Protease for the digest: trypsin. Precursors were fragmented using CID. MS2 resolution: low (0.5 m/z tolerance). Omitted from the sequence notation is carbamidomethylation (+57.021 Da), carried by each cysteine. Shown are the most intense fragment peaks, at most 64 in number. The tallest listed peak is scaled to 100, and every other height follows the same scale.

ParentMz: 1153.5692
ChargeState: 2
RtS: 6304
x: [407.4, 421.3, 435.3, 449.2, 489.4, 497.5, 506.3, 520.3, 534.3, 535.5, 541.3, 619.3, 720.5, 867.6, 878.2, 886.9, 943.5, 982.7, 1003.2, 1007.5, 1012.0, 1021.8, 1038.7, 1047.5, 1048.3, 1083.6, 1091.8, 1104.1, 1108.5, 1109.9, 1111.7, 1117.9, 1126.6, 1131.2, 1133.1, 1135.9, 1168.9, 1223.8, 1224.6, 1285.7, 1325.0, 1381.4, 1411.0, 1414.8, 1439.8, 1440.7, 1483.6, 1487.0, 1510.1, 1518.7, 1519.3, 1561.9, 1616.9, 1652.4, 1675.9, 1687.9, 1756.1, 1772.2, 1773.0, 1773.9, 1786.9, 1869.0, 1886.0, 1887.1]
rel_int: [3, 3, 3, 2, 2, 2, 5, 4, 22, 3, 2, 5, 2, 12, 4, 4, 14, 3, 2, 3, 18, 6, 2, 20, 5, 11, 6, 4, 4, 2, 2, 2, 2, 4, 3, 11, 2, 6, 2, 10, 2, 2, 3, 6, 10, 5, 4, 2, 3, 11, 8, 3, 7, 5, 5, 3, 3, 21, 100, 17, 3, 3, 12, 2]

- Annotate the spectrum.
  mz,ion
421.3,b4
449.2,y3
520.3,y4
534.3,b5
535.5,b5 M+1
619.3,y5
867.6,y7
943.5,y16++
982.7,y8
1012.0,y17++
1021.8,b9
1038.7,y18-H2O++
1047.5,y18++
1083.6,y9
1091.8,b10-NH3
1104.1,y19++
1223.8,b11
1224.6,b11 M+1
1285.7,y11
1414.8,y12
1439.8,b13
1440.7,b13 M+1
1561.9,y13
1675.9,y14
1687.9,b15
1773.0,y15
1773.9,y15 M+1
1786.9,b16
1869.0,y16-NH3
1886.0,y16
1887.1,y16 M+1

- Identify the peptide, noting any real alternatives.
  VIAHLPNFESDTDTFVATYR[+10.0083], secure

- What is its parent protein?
  Uncharacterized protein (NWMN_0647, A0A0H3K6N5), residues 41 to 60.

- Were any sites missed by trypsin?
  No.